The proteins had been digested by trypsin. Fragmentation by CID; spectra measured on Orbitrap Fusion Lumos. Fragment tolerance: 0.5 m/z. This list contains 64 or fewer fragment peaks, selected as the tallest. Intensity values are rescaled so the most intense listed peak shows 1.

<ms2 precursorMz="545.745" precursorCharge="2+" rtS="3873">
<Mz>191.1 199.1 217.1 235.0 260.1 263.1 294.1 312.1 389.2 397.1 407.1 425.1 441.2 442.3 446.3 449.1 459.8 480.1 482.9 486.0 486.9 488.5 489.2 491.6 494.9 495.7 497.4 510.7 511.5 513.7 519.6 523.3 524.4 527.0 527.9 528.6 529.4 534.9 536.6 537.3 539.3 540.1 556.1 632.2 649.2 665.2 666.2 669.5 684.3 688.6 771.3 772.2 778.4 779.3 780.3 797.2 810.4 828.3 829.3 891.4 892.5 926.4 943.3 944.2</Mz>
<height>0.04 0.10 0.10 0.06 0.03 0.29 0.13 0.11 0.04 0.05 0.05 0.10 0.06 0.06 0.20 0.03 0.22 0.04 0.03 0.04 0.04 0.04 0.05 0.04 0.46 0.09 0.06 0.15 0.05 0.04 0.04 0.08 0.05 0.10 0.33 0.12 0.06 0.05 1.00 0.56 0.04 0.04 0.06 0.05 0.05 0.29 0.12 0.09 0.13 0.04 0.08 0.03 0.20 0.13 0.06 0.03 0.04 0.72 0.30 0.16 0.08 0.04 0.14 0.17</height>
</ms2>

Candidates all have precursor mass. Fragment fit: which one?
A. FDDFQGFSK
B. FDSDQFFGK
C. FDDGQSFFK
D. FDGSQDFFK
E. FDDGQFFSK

Which one? D, FDGSQDFFK.

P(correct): 99%
Annotated peaks: 294.1 [y2], 441.2 [y3], 556.1 [y4], 684.3 [y5], 771.3 [y6], 828.3 [y7], 943.3 [y8], 263.1 [b2], 407.1 [b4], 797.2 [b7], 944.2 [b8], 539.3 [y4-NH3], 389.2 [b4-H2O], 632.2 [b6-H2O], 235.0 [a2], 536.6 [parent-H2O 2+], 772.2 [y6 isotope], 829.3 [y7 isotope]